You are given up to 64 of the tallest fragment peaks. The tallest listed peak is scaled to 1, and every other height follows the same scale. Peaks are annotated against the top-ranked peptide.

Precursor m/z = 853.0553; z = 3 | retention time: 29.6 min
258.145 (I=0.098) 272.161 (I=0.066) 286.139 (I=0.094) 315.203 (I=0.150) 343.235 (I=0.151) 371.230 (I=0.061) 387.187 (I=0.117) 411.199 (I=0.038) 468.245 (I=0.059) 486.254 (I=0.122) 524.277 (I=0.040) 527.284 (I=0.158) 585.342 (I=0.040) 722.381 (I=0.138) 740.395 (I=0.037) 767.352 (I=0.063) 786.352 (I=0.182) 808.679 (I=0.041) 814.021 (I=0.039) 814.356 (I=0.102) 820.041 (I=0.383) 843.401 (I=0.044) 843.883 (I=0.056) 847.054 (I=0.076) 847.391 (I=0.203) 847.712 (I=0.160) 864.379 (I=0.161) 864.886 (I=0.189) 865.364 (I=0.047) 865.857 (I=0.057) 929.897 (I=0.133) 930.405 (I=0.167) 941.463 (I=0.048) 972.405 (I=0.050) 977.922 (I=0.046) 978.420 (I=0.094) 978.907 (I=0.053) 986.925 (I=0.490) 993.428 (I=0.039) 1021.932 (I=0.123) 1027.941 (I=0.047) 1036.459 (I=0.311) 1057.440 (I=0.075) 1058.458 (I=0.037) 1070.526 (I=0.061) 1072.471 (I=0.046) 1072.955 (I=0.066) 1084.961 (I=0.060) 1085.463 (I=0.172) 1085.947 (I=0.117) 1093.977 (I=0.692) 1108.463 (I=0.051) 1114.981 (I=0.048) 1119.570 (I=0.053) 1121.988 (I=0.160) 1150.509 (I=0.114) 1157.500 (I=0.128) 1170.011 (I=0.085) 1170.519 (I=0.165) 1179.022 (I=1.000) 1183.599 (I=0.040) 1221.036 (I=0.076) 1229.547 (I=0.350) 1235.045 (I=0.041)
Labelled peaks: 315.203 -> y3 +APK, 527.284 -> y5 +PD, 941.463 -> y9, 1108.463 -> y10 +E(ca), 864.379 -> y16++, 929.897 -> y17++ +M, 986.925 -> y18++ +N, 1036.459 -> y19++ +V, 1093.977 -> y20++ +D, 1150.509 -> y21++ +L, 1179.022 -> y22++ +G, 786.352 -> y22+++, 1229.547 -> y23++ +T, 258.145 -> b3 +VTG, 371.230 -> b4 +L, 486.254 -> b5 +D, 977.922 -> y18-H2O++, 978.420 -> y18-NH3++, 1027.941 -> y19-NH3++, 1084.961 -> y20-H2O++, 1085.463 -> y20-NH3++, 1170.011 -> y22-H2O++, 1170.519 -> y22-NH3++, 1221.036 -> y23-NH3++, 468.245 -> b5-H2O, 343.235 -> a4, 847.054 -> p-H2O+++, 847.391 -> p-NH3+++, 272.161 -> int. TGL, 286.139 -> int. GLD, 387.187 -> int. TGLD, 864.886 -> y16++ 13C, 930.405 -> y17++ 13C
Proposed peptide: VTGLDVNMSYAANLENATQPDAPK + a calcium ion in place of two protons (+37.947 Da) (site open) (confidence 90%)
Protein match: Pyruvate dehydrogenase complex, E1 component, pyruvate dehydrogenase, beta subunit (pdhB, Q1D8Y7); Position in protein: 291-314; Organism: Myxococcus xanthus; Neutral mass: 2556.144 Da

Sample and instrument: The sample is from Myxococcus xanthus DK 1622. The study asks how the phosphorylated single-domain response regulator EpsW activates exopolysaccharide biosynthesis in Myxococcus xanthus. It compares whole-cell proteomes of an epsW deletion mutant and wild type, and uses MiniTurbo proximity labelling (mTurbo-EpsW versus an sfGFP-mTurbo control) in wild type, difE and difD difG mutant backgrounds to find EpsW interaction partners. Conditions of this sample: strain: DK1622 background; material: cells. Digest: trypsin. Instrument = Orbitrap Exploris 480; fragmentation = HCD.